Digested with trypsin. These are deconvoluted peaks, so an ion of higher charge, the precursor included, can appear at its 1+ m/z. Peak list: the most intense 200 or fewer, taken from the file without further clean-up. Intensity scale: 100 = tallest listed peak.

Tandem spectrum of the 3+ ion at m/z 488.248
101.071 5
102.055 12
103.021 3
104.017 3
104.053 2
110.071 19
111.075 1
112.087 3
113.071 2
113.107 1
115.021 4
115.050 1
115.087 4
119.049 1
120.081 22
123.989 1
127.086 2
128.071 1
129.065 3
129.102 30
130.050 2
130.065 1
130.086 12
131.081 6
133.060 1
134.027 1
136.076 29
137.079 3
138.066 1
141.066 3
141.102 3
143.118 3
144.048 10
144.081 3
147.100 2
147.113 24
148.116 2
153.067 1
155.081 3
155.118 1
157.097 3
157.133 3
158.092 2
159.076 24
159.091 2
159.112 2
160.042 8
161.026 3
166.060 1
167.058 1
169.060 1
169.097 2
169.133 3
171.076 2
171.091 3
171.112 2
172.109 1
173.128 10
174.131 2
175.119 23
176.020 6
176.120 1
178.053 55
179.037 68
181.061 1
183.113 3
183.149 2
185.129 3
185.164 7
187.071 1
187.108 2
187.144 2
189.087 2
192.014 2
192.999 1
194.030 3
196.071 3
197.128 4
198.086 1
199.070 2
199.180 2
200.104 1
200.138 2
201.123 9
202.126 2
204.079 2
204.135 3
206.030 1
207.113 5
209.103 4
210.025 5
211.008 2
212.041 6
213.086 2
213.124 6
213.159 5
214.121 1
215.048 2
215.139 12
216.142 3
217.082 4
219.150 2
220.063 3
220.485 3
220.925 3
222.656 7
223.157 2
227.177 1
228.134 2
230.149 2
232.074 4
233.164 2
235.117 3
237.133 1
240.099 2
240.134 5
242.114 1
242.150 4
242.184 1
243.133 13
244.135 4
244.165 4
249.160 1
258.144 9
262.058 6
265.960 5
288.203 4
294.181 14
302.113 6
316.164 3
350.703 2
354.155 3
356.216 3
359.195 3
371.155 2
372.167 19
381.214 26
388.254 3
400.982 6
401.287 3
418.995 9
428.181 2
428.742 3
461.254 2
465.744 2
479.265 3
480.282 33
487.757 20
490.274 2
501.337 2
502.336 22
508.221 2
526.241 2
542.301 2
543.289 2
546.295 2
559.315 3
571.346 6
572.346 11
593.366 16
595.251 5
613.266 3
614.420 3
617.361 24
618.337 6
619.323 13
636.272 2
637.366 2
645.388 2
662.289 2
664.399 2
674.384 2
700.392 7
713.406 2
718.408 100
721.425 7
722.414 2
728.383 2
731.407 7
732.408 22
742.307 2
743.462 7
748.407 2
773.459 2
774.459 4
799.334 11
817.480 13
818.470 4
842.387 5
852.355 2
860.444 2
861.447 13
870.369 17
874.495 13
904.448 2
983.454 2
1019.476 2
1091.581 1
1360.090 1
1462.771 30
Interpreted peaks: 147.113: y1+ | 294.181: y2+ | 381.214: y3+ | 480.282: y4+ | 593.366: y5+ | 664.399: y6+ | 721.425: y7+ | 1091.581: y11+ | 546.295: y11++ | 372.167: b3+ | 526.241: b5+ | 613.266: b6+ | 799.334: b8+ | 870.369: b9+ | 983.454: b10+ | 129.102: y1-H2O+ | 130.086: y1-NH3+ | 354.155: b3-H2O+ | 207.113: a2+ | 242.114: PGS internal | 242.150: GAI internal | 371.155: PGSE internal | 102.055: immonium E | 110.071: immonium H | 120.081: immonium F | 136.076: immonium Y | 111.075: immonium H 13C | 137.079: immonium Y 13C | 148.116: y1+ 13C
Top hit: YAHPGSEGAIVSFK
Confidence: confident
Mods: none
Elemental formula: C67H99N17O20
Intensity explained: 26%
Precursor neutral mass: 1461.722 Da